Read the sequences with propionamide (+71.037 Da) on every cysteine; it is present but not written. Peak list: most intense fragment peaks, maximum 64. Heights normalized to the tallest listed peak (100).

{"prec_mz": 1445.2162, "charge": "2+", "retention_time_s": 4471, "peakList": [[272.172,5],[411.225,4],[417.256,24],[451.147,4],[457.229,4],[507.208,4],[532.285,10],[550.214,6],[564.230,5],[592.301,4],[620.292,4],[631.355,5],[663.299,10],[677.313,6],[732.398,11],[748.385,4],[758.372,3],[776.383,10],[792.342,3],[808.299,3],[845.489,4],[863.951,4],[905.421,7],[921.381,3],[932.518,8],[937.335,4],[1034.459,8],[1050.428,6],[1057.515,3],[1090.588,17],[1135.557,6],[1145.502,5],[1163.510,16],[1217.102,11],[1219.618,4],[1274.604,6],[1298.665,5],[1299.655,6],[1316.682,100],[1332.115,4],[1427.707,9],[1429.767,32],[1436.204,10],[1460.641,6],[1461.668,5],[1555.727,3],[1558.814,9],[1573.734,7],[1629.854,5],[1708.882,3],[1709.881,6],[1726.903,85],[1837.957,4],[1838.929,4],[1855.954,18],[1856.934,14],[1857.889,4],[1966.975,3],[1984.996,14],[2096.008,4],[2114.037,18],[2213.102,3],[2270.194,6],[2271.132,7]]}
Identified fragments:
mz,ion
1316.682,y12
1726.903,y16
1429.767,y13
417.256,y3
1855.954,y17
2114.037,y19
1090.588,y10
1163.510,b10
1984.996,y18
1217.102,y22++
732.398,y6
1436.204,prec-H2O++
776.383,b7
532.285,y4
1558.814,y14
1034.459,b9
932.518,y8
905.421,b8
1573.734,b14
1274.604,y23++
1299.655,y12-NH3
1709.881,y16-NH3
1460.641,b13
677.313,b6
1135.557,y21++
1629.854,y15
1298.665,y12-H2O
631.355,y5
1145.502,b10-H2O
457.229,b4
1332.115,y24++
2096.008,y19-H2O
507.208,int(IDDY)
1838.929,y17-NH3
411.225,int(PAEL)
845.489,y7
1837.957,y17-H2O
620.292,b5
451.147,int(DDYG)
592.301,a5
1219.618,y11
863.951,y16++
748.385,a7
2213.102,y20
1708.882,y16-H2O
1555.727,b14-H2O
1966.975,y18-H2O
758.372,b7-H2O
1057.515,y19++
Peptide matches:
#1 LIDDYGVEEEPAELPEGTSLTVDNKR [99%]
Mods: none | Theoretical neutral mass: 2888.3927 Da | Error: +8.7 ppm | Share of listed intensity explained: 86% | Bond coverage: 21 of 25 | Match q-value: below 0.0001 | From protein: Transcriptional activator protein Pur-alpha (PURA, Q00577) | Protein positions: 205-230 | Neutral mass: 2888.418 Da | Order taken from the database: G17-T18, N24-R26

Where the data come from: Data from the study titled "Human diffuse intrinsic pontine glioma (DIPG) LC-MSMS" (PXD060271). Organism: Homo sapiens. Whole cell lysates pulled down with anti-Flag affinity gel; eluates run on SDS-PAGE, Coomassie-stained, all bands excised and in-gel digested; LC-MS/MS on Q Exactive HF; proteins searched against human UniProt at 1% FDR. enzyme=trypsin. Data were collected with HCD fragmentation on Q Exactive HF.